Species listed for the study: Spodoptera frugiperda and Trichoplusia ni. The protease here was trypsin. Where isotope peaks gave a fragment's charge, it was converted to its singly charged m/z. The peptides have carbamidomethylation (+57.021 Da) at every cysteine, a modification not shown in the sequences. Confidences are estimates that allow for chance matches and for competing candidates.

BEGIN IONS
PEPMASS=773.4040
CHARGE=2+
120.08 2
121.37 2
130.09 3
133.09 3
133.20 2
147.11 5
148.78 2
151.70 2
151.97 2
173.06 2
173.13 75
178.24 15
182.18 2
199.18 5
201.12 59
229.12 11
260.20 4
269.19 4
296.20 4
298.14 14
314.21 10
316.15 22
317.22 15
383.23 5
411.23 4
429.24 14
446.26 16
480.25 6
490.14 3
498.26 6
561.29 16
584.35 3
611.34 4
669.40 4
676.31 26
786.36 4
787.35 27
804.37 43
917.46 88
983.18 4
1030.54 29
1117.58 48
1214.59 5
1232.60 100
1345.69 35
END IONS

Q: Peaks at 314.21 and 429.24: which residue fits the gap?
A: Delta = 115.03; match: aspartate (D) (residue mass 115.03).

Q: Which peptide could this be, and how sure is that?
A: SLIDSLLQDDEGLK, confident, 99%

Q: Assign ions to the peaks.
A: y(1) +K = 147.11, y(2) +L = 260.20, y(3) +G = 317.22, y(4) +E = 446.26, y(5) +D = 561.29, y(7) +QD = 804.37, y(8) +L = 917.46, y(9) +L = 1030.54, y(10) +S = 1117.58, y(11) +D = 1232.60, y(12) +I = 1345.69, b(2) +SL = 201.12, b(3) +I = 314.21, b(4) +D = 429.24, y(1)-NH3 = 130.09, y(7)-H2O = 786.36, y(7)-NH3 = 787.35, y(11)-H2O = 1214.59, b(3)-H2O = 296.20, b(4)-H2O = 411.23, b(5)-H2O = 498.26, b(6)-H2O = 611.34, a(2) = 173.13, ID internal = 229.12, IDS-H2O internal = 298.14, IDS internal = 316.15

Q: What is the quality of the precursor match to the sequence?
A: The theoretical m/z is 773.4040, which gives an error of +0.1 ppm.